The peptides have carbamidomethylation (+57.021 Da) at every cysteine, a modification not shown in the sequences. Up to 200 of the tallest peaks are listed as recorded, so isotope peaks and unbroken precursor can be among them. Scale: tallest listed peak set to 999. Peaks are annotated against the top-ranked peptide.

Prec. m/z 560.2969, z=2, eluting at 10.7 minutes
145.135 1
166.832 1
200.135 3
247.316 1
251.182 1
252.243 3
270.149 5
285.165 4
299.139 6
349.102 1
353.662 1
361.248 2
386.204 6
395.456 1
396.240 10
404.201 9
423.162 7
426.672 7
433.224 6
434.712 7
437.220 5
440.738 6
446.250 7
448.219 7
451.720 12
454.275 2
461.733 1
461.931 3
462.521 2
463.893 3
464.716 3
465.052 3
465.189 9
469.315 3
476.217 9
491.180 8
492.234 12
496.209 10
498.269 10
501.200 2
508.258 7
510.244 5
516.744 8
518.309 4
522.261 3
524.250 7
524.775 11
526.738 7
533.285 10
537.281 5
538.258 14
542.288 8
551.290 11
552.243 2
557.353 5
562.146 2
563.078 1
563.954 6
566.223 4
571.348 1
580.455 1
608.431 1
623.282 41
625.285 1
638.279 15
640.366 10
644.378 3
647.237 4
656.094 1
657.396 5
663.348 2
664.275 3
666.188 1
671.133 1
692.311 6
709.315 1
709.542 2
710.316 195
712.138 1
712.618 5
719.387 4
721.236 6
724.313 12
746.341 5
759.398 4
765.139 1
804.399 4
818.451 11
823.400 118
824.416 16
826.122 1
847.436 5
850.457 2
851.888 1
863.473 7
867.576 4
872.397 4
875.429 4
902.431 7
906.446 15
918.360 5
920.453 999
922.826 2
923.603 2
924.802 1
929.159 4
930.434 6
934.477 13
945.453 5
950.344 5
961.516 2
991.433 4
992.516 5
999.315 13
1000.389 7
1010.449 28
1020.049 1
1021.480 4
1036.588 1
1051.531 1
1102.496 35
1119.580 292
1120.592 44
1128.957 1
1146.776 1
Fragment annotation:
451.720 y8-H2O^2
476.217 y4
524.775 y9^2
551.290 precursor-H2O^2
623.282 y5
644.378 b6
692.311 y6-H2O
710.316 y6
823.400 y7
920.453 y8
1119.580 precursor
1120.592 precursor+i
Rank 1: AKPLSFDGER - confident, 99%
PTMs: none | Chemical formula: C49H78N14O16 | Precursor error: +6.4 ppm | Backbone bonds with an ion: 6 of 9

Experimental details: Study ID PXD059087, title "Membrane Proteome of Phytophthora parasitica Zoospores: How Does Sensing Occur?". Derived from Phytophthora nicotianae. Conditions of this sample: material: zoospore flagella membrane fraction; time: zoospore stage; medium: V8 liquid medium, then 2% water agar for 7 days, zoospores released in water; extract: membrane-enriched (Mem-PER), SDS-PAGE gel band in-gel tryptic digest. The protein sample was treated with trypsin for digestion. Mass spectrometer used: timsTOF Pro.